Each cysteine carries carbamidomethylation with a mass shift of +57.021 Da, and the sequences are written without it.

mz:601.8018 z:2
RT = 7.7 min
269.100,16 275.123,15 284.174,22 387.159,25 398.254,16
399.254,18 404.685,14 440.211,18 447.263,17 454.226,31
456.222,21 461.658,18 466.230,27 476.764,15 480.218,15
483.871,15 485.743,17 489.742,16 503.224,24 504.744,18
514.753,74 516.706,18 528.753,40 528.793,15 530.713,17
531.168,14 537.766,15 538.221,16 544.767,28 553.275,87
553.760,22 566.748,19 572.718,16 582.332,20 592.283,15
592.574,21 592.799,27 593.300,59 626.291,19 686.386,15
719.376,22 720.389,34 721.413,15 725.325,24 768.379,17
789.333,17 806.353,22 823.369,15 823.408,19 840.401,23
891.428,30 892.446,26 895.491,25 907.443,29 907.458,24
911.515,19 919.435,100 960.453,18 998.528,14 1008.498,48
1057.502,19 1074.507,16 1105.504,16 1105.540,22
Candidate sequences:
* PPTGMHANLHK 99%
Modifications: none | Calculated mass: 1201.6026 Da | Explained intensity: 38% | Bonds covered: 8 of 10 | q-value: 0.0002 | Measured neutral mass: 1201.589 Da | Residues whose order the peaks leave open: G4-M5, A7-N8
Fragment ions:
284.174,y2
454.226,y8++
504.744,y9++
528.753,b10++
544.767,y10-NH3++
553.275,y10++
582.332,y5
592.799,precursor-H2O++
593.300,precursor-NH3++
719.376,y6
789.333,b8-NH3
806.353,b8
907.458,y8
919.435,b9
1008.498,y9
1105.540,y10

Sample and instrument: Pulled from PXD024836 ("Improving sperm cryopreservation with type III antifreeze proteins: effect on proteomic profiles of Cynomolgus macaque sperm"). Recorded for this sample: organism: Macaca fascicularis; material: sperm. Enzymatic digestion was performed using trypsin. What were the spectra measured on? timsTOF Pro.